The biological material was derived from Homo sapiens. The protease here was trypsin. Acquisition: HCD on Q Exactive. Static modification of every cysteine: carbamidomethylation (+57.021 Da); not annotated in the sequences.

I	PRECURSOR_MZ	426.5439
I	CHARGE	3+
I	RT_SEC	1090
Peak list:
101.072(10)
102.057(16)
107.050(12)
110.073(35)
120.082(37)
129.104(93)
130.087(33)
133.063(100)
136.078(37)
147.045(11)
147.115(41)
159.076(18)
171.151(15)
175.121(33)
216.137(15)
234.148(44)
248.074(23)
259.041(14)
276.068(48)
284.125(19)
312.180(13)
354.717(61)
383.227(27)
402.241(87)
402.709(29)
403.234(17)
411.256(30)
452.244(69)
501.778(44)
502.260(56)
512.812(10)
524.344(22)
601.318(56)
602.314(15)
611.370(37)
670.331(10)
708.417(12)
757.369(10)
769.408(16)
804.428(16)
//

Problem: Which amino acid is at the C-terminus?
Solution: K = lysine.

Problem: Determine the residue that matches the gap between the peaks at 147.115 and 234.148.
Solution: A residue mass of 87.032, that of serine (S), matches the observed gap of 87.033.

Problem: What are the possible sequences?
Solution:
1. DCVVMRDPASK (0.99)

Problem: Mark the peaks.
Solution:
ion	m/z
y1-H2O	129.10
y4	402.24
y8²⁺	452.24
b2	276.07
y9²⁺	501.78
y2	234.15
y1	147.12
y1-NH3	130.09
y7²⁺	402.71
a2	248.07
y2-H2O	216.14